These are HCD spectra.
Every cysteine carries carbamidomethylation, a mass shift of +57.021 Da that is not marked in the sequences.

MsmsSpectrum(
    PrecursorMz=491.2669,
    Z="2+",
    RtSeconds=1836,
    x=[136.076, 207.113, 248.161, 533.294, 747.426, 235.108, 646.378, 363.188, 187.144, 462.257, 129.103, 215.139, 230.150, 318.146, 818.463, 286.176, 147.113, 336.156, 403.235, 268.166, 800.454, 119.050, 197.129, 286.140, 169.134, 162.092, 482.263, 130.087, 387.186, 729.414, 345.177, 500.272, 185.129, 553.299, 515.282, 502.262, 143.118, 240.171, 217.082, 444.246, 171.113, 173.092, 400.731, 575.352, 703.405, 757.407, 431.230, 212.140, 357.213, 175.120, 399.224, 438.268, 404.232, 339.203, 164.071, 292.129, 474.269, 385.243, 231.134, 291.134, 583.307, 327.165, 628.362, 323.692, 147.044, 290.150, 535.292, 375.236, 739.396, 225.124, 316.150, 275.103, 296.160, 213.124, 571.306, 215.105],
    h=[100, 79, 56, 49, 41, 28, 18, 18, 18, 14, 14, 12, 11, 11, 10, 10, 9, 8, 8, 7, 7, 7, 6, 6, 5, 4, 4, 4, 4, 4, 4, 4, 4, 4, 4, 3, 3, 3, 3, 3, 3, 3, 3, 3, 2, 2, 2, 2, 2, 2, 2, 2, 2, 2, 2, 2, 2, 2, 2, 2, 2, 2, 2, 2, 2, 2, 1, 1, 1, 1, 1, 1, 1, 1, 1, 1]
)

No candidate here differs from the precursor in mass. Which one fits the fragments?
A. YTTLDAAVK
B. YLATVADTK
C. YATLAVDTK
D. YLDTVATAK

(C)

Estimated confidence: almost certain
Fragment annotation: 147.11 (y1), 248.16 (y2), 363.19 (y3), 462.26 (y4), 533.29 (y5), 646.38 (y6), 323.69 (y6^2+), 747.43 (y7), 818.46 (y8), 235.11 (b2), 336.16 (b3), 129.10 (y1-18), 130.09 (y1-17), 230.15 (y2-18), 231.13 (y2-17), 345.18 (y3-18), 444.25 (y4-18), 515.28 (y5-18), 628.36 (y6-18), 729.41 (y7-18), 800.45 (y8-18), 400.73 (y8-18^2+), 318.15 (b3-18), 431.23 (b4-18), 502.26 (b5-18), 207.11 (a2), 482.26 (prec-18^2+), 143.12 (internal-AV-28), 171.11 (internal-AV), 173.09 (internal-AT), 185.13 (internal-LA), 187.14 (internal-TL-28), 197.13 (internal-TL-18), 215.11 (internal-VD), 215.14 (internal-TL), 217.08 (internal-DT), 268.17 (internal-ATL-18), 286.14 (internal-AVD), 286.18 (internal-ATL), 316.15 (internal-VDT), 357.21 (internal-ATLA), 385.24 (internal-TLAV), 387.19 (internal-AVDT), 399.22 (internal-LAVD), 136.08 (immonium Y)